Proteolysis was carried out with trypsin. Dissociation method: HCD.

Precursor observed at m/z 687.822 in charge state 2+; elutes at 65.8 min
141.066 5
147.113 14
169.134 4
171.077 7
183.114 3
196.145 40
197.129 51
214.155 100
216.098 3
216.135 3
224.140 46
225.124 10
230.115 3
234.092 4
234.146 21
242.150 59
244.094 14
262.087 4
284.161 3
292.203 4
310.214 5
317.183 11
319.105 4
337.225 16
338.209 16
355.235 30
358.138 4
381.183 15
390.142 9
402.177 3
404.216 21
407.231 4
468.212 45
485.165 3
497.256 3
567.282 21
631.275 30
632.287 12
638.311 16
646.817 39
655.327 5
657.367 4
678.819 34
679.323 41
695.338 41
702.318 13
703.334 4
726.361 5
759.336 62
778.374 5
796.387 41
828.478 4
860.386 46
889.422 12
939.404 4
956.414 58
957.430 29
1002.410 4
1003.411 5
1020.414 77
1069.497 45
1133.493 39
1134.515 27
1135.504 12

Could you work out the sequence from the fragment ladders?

Taking the precursor at m/z 687.822 with its charge of 2+, we get a neutral mass of 1373.629 Da.

y series (read from the C-terminus; start 19.018, water plus a proton):
y1 147.113: +128.095 = K
y2 234.146: +87.033 = S
y3 381.183: +147.037 = M(+15.99)
y4 468.212: +87.029 = S
y5 631.275: +163.063 = Y
y6 702.318: +71.043 = A
y7 759.336: +57.018 = G
y8 860.386: +101.050 = T
y9 1020.414: +160.028 = C(+57.02)
y10 1133.493: +113.079 = L/I
Going from the last y ion to the whole peptide (MH+): 241.14 = perhaps L/I + Q (order unknown)

Reading from the N-terminal end, the b series starts at a proton (1.007):
b2 242.150: +241.143 = perhaps L/I + Q (order unknown)
b3 355.235: +113.085 = L/I

These singly charged ions give only part of the sequence: [241.143 Da]LC(cam)TGAYSM(ox)SK. Each L may be isoleucine.

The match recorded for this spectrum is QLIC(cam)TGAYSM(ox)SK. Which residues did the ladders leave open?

241.143 Da is QL, whose residues add up to 241.143.
The whole peptide comes to 1373.632 Da, against 1373.629 measured.

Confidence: near certain, 99%
Annotation: 147.113 = y1, 234.146 = y2, 381.183 = y3, 468.212 = y4, 631.275 = y5, 702.318 = y6, 759.336 = y7, 860.386 = y8, 1020.414 = y9, 1133.493 = y10, 242.150 = b2, 355.235 = b3, 216.135 = y2-H2O, 317.183 = y3-CH4SO, 404.216 = y4-CH4SO, 567.282 = y5-CH4SO, 638.311 = y6-CH4SO, 695.338 = y7-CH4SO, 796.387 = y8-CH4SO, 956.414 = y9-CH4SO, 1002.410 = y9-H2O, 1069.497 = y10-CH4SO, 224.140 = b2-H2O, 225.124 = b2-NH3, 337.225 = b3-H2O, 338.209 = b3-NH3, 497.256 = b4-H2O, 655.327 = b6-H2O, 726.361 = b7-H2O, 889.422 = b8-H2O, 214.155 = a2, 678.819 = precursor-H2O++, 679.323 = precursor-NH3++, 230.115 = int(TGA), 234.092 = int(C(cam)T-CO), 262.087 = int(C(cam)T), 319.105 = int(C(cam)TG), 390.142 = int(C(cam)TGA)